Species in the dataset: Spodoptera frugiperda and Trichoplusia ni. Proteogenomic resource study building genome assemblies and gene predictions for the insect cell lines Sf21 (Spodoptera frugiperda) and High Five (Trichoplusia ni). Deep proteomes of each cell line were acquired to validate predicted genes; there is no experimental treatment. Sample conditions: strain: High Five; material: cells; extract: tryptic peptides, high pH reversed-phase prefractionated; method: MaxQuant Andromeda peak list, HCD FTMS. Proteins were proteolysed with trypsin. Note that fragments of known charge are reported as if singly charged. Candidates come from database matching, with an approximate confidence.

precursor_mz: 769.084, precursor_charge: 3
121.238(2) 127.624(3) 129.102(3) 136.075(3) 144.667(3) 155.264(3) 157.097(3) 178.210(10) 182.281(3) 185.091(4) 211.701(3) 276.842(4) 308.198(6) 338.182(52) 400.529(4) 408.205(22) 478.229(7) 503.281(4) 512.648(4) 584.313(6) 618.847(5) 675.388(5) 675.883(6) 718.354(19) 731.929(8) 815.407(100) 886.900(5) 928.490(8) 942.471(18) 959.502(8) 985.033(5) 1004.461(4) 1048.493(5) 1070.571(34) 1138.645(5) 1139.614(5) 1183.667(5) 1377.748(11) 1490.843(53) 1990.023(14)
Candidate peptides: {"SPVIMREEKPPLLPPAPDYR": "90%"}
Modified residues: none | Calculated mass: 2304.2300 Da | Matched intensity: 73% | Cleavages seen: 8 of 19 | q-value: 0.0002 | Observed mass: 2304.230 Da | Stretches of unproven order: S1-P2, V3-E8, P11-L12, P15-D18, Y19-R20
Explained peaks: 136.075 (imm. Y); 157.097 (a2); 185.091 (b2); 308.198 (internal-PPL); 338.182 (y2); 408.205 (y7^2); 478.229 (internal-PPAPD); 584.313 (b10^2); 718.354 (y6); 815.407 (y7); 928.490 (y8); 942.471 (b8); 1070.571 (b9); 1377.748 (b12); 1490.843 (b13)